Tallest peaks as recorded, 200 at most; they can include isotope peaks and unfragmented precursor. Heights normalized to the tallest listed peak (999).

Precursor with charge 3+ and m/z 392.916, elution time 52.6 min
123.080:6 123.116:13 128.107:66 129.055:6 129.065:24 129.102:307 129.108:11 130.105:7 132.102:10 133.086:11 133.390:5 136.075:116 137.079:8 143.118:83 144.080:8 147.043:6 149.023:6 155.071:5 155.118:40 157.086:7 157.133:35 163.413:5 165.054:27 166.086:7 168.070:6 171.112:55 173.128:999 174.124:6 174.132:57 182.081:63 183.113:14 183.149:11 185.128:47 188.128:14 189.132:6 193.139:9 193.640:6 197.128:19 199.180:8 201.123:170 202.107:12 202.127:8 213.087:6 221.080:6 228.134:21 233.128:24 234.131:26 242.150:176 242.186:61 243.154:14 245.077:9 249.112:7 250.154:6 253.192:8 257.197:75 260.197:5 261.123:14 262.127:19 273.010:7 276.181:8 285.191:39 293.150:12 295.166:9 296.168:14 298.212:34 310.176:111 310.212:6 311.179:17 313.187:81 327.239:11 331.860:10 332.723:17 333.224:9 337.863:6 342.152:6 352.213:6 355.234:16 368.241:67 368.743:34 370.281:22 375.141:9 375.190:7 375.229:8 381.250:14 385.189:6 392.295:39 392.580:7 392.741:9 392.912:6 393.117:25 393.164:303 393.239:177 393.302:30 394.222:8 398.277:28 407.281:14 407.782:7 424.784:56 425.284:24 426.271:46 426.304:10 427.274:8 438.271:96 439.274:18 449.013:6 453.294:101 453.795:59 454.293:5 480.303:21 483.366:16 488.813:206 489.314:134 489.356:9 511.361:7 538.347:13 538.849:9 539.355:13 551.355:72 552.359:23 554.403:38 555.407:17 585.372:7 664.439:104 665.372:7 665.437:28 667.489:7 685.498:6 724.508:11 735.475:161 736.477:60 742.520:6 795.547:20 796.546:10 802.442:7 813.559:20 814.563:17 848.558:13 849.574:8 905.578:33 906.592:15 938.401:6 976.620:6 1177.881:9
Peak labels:
182.081 y1 +Y
310.176 y2 +K
438.271 y3 +K
551.355 y4 +I
276.181 y4^2+
664.439 y5 +L
332.723 y5^2+
735.475 y6 +A
368.241 y6^2+
848.558 y7 +L
424.784 y7^2+
905.578 y8 +G
453.294 y8^2+
976.620 y9 +A
488.813 y9^2+
538.347 y10^2+ +V
201.123 b2 +TV
293.150 y2-17
480.303 y9-17^2+
183.113 b2-18
173.128 a2
129.065 int(AG)
143.118 int(VA-28)
157.133 int(LA-28)
171.112 int(VA)
185.128 int(LA)
228.134 int(VAG)
242.150 int(AGL)
242.186 int(IK)
257.197 int(KK)
298.212 int(LAL)
313.187 int(AGLA)
355.234 int(GLAL)
370.281 int(IKK)
483.366 int(LIKK)
136.075 Y immonium
137.079 Y immonium isotope
174.132 a2 isotope
202.127 b2 isotope
243.154 int(AGL) isotope
311.179 y2 isotope
333.224 y5^2+ isotope
368.743 y6^2+ isotope
425.284 y7^2+ isotope
439.274 y3 isotope
453.795 y8^2+ isotope
454.293 y8^2+ 2nd isotope
489.314 y9^2+ isotope
538.849 y10^2+ isotope
552.359 y4 isotope
665.437 y5 isotope
736.477 y6 isotope
Peptide matches:
#1 TVAGLALIKKY [0.99]
Chemical formula: C56H97N13O14; Bond coverage: 10 of 10; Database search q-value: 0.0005; From protein: Nicotinamide phosphoribosyltransferase (NAMPT, P43490); Organism: Homo sapiens; Residues whose order the peaks leave open: none

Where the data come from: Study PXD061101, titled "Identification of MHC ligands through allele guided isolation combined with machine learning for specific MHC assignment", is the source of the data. The sample is from Homo sapiens. Conditions of this sample: strain: LP-1; material: cell line MHC class I immunopeptides; extract: 35% acetonitrile C18 elution. Note that the peptides were measured with no protease digestion. MS instrument: Q Exactive | fragmentation: HCD.